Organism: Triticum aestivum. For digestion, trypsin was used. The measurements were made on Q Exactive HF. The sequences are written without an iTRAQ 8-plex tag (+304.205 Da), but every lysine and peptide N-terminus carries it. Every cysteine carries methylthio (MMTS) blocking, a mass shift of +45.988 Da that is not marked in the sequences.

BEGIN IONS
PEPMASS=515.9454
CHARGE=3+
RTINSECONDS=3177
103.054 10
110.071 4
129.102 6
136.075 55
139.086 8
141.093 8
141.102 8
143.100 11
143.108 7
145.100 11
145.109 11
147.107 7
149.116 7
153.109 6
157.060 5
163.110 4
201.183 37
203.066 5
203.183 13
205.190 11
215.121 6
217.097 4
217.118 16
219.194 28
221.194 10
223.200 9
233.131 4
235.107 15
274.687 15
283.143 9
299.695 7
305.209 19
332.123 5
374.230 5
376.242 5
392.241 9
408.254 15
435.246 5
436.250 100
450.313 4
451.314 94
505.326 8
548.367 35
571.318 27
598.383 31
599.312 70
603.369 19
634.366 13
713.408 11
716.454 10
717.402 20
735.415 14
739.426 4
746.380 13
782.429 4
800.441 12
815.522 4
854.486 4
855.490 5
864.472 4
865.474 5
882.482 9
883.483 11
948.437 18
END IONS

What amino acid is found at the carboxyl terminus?
It is lysine (K).

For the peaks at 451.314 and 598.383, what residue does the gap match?
That is a gap of 147.069, so it matches phenylalanine (F) (residue mass 147.068).

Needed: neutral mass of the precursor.
Neutral mass: 1544.814 Da; formula: (m/z − 1.00728) × 3.

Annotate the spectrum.
436.250: b1+
451.314: y1+
599.312: b2+
136.075: Y immonium
598.383: y2+
571.318: a2+
305.209: whole tag
948.437: b5+
235.107: internal FS
408.254: a1+
746.380: b3+
800.441: y4+
713.408: y3+
299.695: y2++
203.066: internal SD
217.097: internal FS-H2O
782.429: y4-H2O+

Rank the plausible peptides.
MYFSDFK, 99%

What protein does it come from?
Aminomethyltransferase (CFC21_025505, A0A9R1JBC1), residues 213 to 219; the same sequence is also encoded elsewhere (other genes: 3).

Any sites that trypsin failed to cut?
None present.